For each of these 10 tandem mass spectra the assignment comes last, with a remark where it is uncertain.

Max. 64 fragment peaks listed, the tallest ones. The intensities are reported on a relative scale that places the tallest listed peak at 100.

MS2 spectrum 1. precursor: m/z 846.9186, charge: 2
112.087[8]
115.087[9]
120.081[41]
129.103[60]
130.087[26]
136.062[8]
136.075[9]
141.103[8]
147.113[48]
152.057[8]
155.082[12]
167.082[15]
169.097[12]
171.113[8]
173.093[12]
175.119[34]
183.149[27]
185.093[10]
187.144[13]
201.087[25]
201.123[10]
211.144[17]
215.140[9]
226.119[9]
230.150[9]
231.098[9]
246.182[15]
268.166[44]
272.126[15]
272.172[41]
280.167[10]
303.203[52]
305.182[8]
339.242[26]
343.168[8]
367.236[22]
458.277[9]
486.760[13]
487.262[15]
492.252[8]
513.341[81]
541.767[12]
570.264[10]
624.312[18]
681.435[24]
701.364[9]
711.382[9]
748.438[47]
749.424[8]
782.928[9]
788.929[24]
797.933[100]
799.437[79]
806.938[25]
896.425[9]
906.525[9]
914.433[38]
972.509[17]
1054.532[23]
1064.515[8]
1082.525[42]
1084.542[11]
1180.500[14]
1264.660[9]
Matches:
1. RGEASSISGS(+79.97)PAPLGVK	0.40
2. RGEASSIS(+79.97)GSPAPLGVK	0.40
3. none of these	0.20
Interpreted peaks (first sequence): y1 at 147.113; y2 at 246.182; y3 at 303.203; y5 at 513.341; y7 at 681.435; b7 at 701.364; b12 at 1180.500; y1-H2O at 129.103; y1-NH3 at 130.087; b6-H2O at 570.264; b10-H3PO4 at 914.433; b12-H3PO4 at 1082.525; b12-H3PO4++ at 541.767; prec-H3PO4++ at 797.933; int(PLG) at 268.166; int(PLGV) at 367.236; Imm-R-NH3 at 112.087

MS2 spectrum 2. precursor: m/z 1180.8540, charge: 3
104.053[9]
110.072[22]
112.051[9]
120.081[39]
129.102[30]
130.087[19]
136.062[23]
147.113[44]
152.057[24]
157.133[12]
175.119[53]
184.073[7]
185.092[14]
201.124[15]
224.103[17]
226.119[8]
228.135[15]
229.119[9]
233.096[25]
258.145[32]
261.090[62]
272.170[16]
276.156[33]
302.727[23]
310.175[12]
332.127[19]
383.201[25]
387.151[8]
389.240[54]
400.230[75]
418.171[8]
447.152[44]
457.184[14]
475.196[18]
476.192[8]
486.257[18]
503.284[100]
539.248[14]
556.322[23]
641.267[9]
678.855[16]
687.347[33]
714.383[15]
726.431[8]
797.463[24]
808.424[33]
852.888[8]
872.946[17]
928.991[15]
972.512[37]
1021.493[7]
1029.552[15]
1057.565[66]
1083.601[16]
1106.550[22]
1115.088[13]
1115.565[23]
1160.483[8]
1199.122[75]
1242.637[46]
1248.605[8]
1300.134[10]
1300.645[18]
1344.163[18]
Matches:
1. FS(+79.97)GGSGPSSDSPADGLSLQSTAGNRYS(+79.97)AGLGVPQR	0.35
2. FSGGS(+79.97)GPSSDSPADGLSLQSTAGNRYS(+79.97)AGLGVPQR	0.35
3. FSGGSGPS(+79.97)SDSPADGLSLQSTAGNRYS(+79.97)AGLGVPQR	0.15
4. FSGGSGPSS(+79.97)DSPADGLSLQSTAGNRYS(+79.97)AGLGVPQR	0.10
Interpreted peaks (first sequence): y1 at 175.119; y3 at 400.230; y5 at 556.322; y7 at 726.431; y8 at 797.463; y19++ at 1021.493; y21++ at 1106.550; y3-NH3 at 383.201; y10-H3PO4 at 1029.552; y13-H3PO4++ at 678.855; y14-H3PO4++ at 714.383; y16-H3PO4++ at 808.424; y18-H3PO4++ at 928.991; y19-H3PO4++ at 972.512; y21-H3PO4++ at 1057.565; y24-H3PO4++ at 1199.122; y25-H3PO4++ at 1242.637; y26-H3PO4++ at 1300.134; b5-H3PO4 at 418.171; b6-H3PO4 at 475.196; int(PS) at 185.092; int(LS) at 201.124; int(PQ) at 226.119; int(GLG) at 228.135; int(GLS) at 258.145; int(PSSD) at 387.151; Imm-F at 120.081; y26-H3PO4++ 13C at 1300.645

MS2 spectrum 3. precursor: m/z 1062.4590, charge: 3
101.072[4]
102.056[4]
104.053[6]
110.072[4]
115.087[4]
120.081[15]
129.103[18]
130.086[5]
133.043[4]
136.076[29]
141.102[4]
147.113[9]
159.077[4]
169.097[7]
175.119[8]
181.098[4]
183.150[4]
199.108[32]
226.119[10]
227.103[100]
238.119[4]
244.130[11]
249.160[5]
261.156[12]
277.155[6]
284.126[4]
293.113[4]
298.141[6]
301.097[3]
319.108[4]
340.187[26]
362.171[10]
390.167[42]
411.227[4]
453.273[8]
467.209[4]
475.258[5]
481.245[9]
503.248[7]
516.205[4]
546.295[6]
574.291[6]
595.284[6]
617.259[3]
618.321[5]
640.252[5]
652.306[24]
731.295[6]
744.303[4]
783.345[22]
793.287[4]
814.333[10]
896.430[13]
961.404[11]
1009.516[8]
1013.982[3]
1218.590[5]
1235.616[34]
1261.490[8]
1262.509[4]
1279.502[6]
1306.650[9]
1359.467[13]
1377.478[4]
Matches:
1. DEDRTNT(+79.97)FC(+57.02)GTPEYLAPELLMGNGYNK	0.90
2. DEDRTNTFC(+57.02)GT(+79.97)PEYLAPELLMGNGYNK	0.05
Interpreted peaks (first sequence): y1 at 147.113; y2 at 261.156; y4 at 481.245; y5 at 595.284; y6 at 652.306; y7 at 783.345; y8 at 896.430; y9 at 1009.516; y11 at 1235.616; y12 at 1306.650; b4 at 516.205; b5 at 617.259; b6 at 731.295; b11 at 1377.478; y1-H2O at 129.103; y1-NH3 at 130.086; y2-NH3 at 244.130; y11-NH3 at 1218.590; b7-H3PO4 at 814.333; b8-H3PO4 at 961.404; b11-H3PO4 at 1279.502; b11-H2O at 1359.467; b11-H3PO4++ at 640.252; b13-H2O++ at 793.287; int(AP-CO) at 141.102; int(GT) at 159.077; int(AP) at 169.097; int(TP-H2O) at 181.098; int(TP) at 199.108; int(PE) at 227.103; int(YL-CO) at 249.160; int(YL) at 277.155; int(EY) at 293.113; int(APE) at 298.141; int(C(+57.02)GT-H2O) at 301.097; int(C(+57.02)GT) at 319.108; int(PEL) at 340.187; int(PEY) at 390.167; int(LAPE) at 411.227; int(PELL) at 453.273; int(PEYL) at 503.248; int(PEYLA) at 574.291; Imm-E at 102.056; Imm-M at 104.053; Imm-F at 120.081; Imm-C(cam) at 133.043; Imm-Y at 136.076

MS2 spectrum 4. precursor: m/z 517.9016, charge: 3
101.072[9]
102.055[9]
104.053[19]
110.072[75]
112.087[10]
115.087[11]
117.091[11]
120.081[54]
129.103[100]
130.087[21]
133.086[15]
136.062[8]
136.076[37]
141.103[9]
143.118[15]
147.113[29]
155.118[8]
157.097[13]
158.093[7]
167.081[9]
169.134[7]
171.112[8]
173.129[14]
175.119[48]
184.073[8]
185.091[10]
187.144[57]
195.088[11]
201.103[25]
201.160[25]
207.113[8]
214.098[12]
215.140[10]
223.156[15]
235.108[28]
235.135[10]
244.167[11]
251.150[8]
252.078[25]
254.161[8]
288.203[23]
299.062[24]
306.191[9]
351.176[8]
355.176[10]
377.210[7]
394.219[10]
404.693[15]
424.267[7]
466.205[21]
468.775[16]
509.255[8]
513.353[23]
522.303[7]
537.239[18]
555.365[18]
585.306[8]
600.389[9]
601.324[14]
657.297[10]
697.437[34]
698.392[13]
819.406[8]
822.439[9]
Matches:
1. HGGVDAMS(+79.97)VDDLKK	0.90
Interpreted peaks: y1 at 147.113; b2 at 195.088; b4 at 351.176; b5 at 466.205; b6 at 537.239; y1-H2O at 129.103; y1-NH3 at 130.087; y5-NH3 at 601.324; Imm-M at 104.053; Imm-H at 110.072

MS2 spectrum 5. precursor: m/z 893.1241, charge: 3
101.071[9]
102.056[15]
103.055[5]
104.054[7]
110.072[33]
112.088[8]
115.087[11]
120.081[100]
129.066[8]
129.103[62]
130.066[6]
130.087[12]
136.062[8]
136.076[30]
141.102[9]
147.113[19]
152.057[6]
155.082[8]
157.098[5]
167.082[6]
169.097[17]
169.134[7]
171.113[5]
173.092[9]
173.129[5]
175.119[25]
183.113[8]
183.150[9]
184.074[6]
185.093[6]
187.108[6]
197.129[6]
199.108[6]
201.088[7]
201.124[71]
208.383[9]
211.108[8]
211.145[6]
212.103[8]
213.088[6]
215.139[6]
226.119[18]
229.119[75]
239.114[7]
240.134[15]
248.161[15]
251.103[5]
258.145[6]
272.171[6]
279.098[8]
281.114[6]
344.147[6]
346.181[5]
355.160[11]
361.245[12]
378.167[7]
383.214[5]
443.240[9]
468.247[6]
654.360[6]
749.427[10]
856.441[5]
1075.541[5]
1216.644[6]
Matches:
1. VEVDYLNGVHTFSPQEISAMVLTK	0.90
Interpreted peaks: y1 at 147.113; y2 at 248.161; y3 at 361.245; y7 at 749.427; b2 at 229.119; y1-H2O at 129.103; y1-NH3 at 130.087; b2-H2O at 211.108; a2 at 201.124; int(GV) at 157.098; int(SP-H2O) at 167.082; int(SP) at 185.093; int(LT-H2O) at 197.129; int(LT) at 215.139; int(PQ) at 226.119; int(HT) at 239.114; int(DY-CO) at 251.103; int(DY) at 279.098; int(EVD) at 344.147; int(PQE) at 355.160; int(VDY) at 378.167; int(PQEI) at 468.247; Imm-Q at 101.071; Imm-E at 102.056; Imm-M at 104.054; Imm-H at 110.072; Imm-F at 120.081; Imm-Y at 136.076

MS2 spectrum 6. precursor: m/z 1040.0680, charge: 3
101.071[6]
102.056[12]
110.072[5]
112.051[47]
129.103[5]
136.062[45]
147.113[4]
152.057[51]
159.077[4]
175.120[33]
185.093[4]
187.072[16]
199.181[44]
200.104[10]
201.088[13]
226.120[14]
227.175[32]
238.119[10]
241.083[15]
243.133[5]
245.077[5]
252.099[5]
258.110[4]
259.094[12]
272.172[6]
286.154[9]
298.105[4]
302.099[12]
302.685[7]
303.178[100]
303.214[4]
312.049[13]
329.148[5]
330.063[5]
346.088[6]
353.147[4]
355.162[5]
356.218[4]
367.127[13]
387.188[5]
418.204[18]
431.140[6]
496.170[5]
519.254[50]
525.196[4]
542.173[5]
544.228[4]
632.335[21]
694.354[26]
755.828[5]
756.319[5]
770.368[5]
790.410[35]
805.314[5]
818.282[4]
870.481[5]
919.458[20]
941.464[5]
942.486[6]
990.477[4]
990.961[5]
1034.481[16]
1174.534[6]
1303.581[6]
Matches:
1. IIEDGEEEEEDDDAQES(+79.97)ADEGTITDQR	0.90
Interpreted peaks: y1 at 175.120; y2 at 303.178; y3 at 418.204; y4 at 519.254; y5 at 632.335; y7 at 790.410; y8 at 919.458; y9 at 1034.481; b2 at 227.175; b3 at 356.218; y2-NH3 at 286.154; y7-NH3++ at 387.188; y11-H3PO4 at 1174.534; y12-H3PO4 at 1303.581; y13-H2O++ at 756.319; a2 at 199.181; int(GT) at 159.077; int(GE) at 187.072; int(AQ) at 200.104; int(EE-H2O) at 241.083; int(IE) at 243.133; int(ED) at 245.077; int(QE) at 258.110; int(EE) at 259.094; int(EDG) at 302.099; int(AQE) at 329.148; int(DDD) at 346.088; int(EDGE) at 431.140; Imm-Q at 101.071; Imm-E at 102.056

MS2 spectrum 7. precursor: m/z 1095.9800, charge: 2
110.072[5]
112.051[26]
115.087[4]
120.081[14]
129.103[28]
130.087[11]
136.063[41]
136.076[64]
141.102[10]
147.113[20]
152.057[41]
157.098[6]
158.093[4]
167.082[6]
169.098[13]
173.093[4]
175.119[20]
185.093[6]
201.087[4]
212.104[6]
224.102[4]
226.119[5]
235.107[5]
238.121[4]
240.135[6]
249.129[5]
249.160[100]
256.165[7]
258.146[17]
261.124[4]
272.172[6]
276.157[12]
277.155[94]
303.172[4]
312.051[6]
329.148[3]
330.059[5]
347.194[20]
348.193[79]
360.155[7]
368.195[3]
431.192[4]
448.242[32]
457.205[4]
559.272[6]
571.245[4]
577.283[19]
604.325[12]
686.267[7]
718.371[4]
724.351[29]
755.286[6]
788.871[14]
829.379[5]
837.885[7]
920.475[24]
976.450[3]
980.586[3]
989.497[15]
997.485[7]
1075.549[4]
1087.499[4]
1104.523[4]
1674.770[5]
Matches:
1. YIAAPSGSQNDS(+79.97)PVFETAEK	0.99
Interpreted peaks: y1 at 147.113; y2 at 276.157; y3 at 347.194; y4 at 448.242; y5 at 577.283; y6 at 724.351; y8 at 920.475; b2 at 277.155; b3 at 348.193; y1-H2O at 129.103; y1-NH3 at 130.087; y2-H2O at 258.146; y5-H2O at 559.272; y9-H3PO4 at 989.497; y10-H3PO4 at 1104.523; y16-H3PO4 at 1674.770; y16-H3PO4++ at 837.885; a2 at 249.160; int(AP-CO) at 141.102; int(PS-CO) at 157.098; int(PS-H2O) at 167.082; int(AP) at 169.098; int(TA) at 173.093; int(PS) at 185.093; int(AE) at 201.087; int(AAP) at 240.135; int(IAA) at 256.165; int(PSGS) at 329.148; int(SGSQ) at 360.155; int(PSGSQ) at 457.205; int(PSGSQN) at 571.245; Imm-F at 120.081; Imm-Y at 136.076

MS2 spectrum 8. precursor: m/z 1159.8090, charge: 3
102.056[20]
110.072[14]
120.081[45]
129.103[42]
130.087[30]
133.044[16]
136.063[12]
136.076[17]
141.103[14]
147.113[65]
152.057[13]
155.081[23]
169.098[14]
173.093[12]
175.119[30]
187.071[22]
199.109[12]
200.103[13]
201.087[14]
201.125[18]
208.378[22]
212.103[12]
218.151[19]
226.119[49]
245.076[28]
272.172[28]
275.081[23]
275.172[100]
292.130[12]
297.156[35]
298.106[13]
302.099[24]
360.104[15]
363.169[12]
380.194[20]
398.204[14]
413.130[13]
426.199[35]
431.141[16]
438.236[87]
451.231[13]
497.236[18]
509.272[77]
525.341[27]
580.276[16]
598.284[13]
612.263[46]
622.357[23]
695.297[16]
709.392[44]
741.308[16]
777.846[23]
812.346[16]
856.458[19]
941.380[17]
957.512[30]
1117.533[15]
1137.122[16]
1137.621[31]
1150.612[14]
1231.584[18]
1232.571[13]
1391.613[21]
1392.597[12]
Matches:
1. ATPGAAEADEAEADDEEGEDLC(+57.02)NC(+57.02)TFSLAYGAK	0.90
Interpreted peaks: y1 at 147.113; y2 at 218.151; y3 at 275.172; y4 at 438.236; y5 at 509.272; y6 at 622.357; y7 at 709.392; y8 at 856.458; y9 at 957.512; y10 at 1117.533; y11 at 1231.584; y12 at 1391.613; b2 at 173.093; b5 at 398.204; b7 at 598.284; y1-H2O at 129.103; y1-NH3 at 130.087; y2-NH3 at 201.125; b2-H2O at 155.081; b5-H2O at 380.194; b6-H2O at 451.231; b7-H2O at 580.276; int(AD) at 187.071; int(TP) at 199.109; int(GAA) at 200.103; int(AE) at 201.087; int(PGA) at 226.119; int(DE) at 245.076; int(C(+57.02)N) at 275.081; int(AYG) at 292.130; int(PGAA) at 297.156; int(ADD) at 302.099; int(DDE) at 360.104; int(AYGA) at 363.169; int(PGAAE) at 426.199; int(EADD) at 431.141; int(PGAAEA) at 497.236; Imm-E at 102.056; Imm-F at 120.081; Imm-C(cam) at 133.044; Imm-Y at 136.076

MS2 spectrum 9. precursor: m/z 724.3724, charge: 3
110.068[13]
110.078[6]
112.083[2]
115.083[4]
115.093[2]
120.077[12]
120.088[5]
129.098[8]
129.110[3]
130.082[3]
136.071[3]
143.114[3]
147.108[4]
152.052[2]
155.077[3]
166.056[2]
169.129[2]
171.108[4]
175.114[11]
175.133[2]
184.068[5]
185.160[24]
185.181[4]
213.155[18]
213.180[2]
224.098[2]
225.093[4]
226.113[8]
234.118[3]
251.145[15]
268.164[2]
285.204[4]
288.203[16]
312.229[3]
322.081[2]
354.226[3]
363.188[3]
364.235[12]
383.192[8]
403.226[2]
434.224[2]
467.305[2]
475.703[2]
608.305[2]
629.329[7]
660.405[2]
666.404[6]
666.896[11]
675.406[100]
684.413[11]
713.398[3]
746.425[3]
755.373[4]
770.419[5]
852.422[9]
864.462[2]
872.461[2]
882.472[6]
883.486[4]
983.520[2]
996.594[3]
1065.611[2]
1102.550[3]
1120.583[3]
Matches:
1. VIVATSSS(+79.97)LIHTPHTLASEK	0.25
2. VIVATS(+79.97)SSLIHTPHTLASEK	0.25
3. VIVATSS(+79.97)SLIHTPHTLASEK	0.20
4. VIVAT(+79.97)SSSLIHTPHTLASEK	0.20
Interpreted peaks (first sequence): y3 at 363.188; y4 at 434.224; y8 at 882.472; y9 at 983.520; y10 at 1120.583; b3 at 312.229; y8-H2O at 864.462; b14-H3PO4++ at 713.398

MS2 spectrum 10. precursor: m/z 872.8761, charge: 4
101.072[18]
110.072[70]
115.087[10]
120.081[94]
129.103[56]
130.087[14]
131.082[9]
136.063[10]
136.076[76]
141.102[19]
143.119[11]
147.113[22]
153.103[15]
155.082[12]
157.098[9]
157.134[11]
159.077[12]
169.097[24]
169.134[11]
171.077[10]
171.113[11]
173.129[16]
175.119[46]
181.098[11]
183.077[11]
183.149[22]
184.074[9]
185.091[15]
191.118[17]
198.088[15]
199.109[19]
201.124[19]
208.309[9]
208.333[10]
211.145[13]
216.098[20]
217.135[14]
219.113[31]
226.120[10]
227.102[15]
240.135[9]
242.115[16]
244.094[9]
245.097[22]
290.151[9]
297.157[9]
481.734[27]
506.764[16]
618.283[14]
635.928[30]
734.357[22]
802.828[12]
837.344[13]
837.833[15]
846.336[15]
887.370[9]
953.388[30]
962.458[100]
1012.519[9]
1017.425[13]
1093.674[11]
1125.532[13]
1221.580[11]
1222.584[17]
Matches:
1. (+42.01)-SAAHDDAQHEHTFDSVDAGASATYPMQC(+57.02)SALR	0.90
Interpreted peaks: y1 at 175.119; y6 at 734.357; y8 at 962.458; y8++ at 481.734; y9 at 1125.532; b14++ at 802.828; b15++ at 846.336; b17++ at 953.388; b17+++ at 635.928; b19++ at 1017.425; b2-H2O at 183.077; b15-H2O++ at 837.344; b15-NH3++ at 837.833; b16-NH3++ at 887.370; int(AS-CO) at 131.082; int(AS) at 159.077; int(GAS-H2O) at 198.088; int(GAS) at 216.098; int(DAG) at 244.094; Imm-Q at 101.072; Imm-H at 110.072; Imm-F at 120.081; Imm-Y at 136.076

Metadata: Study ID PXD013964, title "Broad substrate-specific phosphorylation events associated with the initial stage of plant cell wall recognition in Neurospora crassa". The sample was taken from Neurospora crassa. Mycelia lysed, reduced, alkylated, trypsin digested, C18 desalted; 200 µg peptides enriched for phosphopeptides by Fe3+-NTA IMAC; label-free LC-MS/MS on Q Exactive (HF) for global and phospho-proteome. For digestion, trypsin was used.